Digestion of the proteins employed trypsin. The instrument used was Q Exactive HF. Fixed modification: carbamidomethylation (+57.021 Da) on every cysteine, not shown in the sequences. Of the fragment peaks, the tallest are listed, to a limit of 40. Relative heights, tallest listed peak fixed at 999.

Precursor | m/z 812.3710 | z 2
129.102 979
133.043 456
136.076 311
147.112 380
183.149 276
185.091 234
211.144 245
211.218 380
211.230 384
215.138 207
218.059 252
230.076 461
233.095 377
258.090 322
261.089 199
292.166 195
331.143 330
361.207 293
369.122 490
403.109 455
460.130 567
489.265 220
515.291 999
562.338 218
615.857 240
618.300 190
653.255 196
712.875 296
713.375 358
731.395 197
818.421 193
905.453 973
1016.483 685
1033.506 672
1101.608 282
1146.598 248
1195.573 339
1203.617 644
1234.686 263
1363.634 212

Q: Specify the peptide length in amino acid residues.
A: Residues: 14.

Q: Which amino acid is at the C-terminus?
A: Lysine [K].

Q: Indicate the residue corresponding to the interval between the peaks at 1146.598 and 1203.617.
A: Measured gap 57.019 versus residue mass 57.021: a match to glycine (G).

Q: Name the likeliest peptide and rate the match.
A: EMCGIQSSLEQDVK
Reliability: 0.99

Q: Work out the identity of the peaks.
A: 129.102: y1-H2O, 133.043: imm. C(cam), 147.112: y1, 218.059: internal CG, 233.095: a2, 261.089: b2, 331.143: internal CGI, 361.207: y3, 403.109: b3-H2O, 460.130: b4-H2O, 489.265: y4, 713.375: y6-H2O, 731.395: y6, 818.421: y7, 905.453: y8, 1016.483: y9-NH3, 1033.506: y9, 1146.598: y10, 1203.617: y11

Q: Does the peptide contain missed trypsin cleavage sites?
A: No missed cleavages.

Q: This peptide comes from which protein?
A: MTOR-associated protein MEAK7 (LOC116298750, A0A6P8I5F2, Actinia tenebrosa), residues 68 to 81.

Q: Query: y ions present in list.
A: y1, y3, y4, y6, y7, y8, y9, y10 and y11.

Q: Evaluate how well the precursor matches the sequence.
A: The mass error is -0.3 ppm, as the calculated m/z is 812.3713.